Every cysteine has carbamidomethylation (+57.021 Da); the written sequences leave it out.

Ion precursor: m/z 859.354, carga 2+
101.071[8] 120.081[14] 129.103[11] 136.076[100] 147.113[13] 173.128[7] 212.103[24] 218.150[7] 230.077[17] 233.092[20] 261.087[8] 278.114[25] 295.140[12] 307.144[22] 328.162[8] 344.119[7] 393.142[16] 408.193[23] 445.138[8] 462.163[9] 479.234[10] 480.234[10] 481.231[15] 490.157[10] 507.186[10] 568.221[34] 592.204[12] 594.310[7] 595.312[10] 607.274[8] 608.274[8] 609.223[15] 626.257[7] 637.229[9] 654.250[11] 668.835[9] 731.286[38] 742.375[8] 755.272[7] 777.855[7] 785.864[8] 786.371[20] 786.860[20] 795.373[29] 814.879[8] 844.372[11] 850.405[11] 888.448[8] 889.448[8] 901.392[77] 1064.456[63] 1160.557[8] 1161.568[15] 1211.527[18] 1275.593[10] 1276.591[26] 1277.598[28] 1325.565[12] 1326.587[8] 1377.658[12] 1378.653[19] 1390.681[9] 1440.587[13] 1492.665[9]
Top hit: YNDNFYGLYCTCK (99%)
Modified residues: only the fixed ones | Calculated monoisotopic mass: 1716.6912 Da | Cleavages seen: 11 of 12 | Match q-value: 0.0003 | Taxon: Gallus gallus | Neutral mass: 1716.693 Da | Residues the ladder does not order: Y1-N2
Labelled peaks: F immonium = 120.081, y1-H2O = 129.103, Y immonium = 136.076, y1 = 147.113, internal-ND = 230.077, b2-NH3 = 261.087, b2 = 278.114, y2 = 307.144, internal-NDN = 344.119, b3 = 393.142, y3 = 408.193, b4-NH3 = 490.157, b4 = 507.186, y4 = 568.221, a5 = 626.257, b5-NH3 = 637.229, b5 = 654.250, y5 = 731.286, y6 = 844.372, y7 = 901.392, y8 = 1064.456, y9 = 1211.527, y10 = 1325.565, y11 = 1440.587

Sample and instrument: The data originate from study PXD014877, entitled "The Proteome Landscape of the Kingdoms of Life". The peptides result from digestion with trypsin. Instrument = Q Exactive; fragmentation = HCD.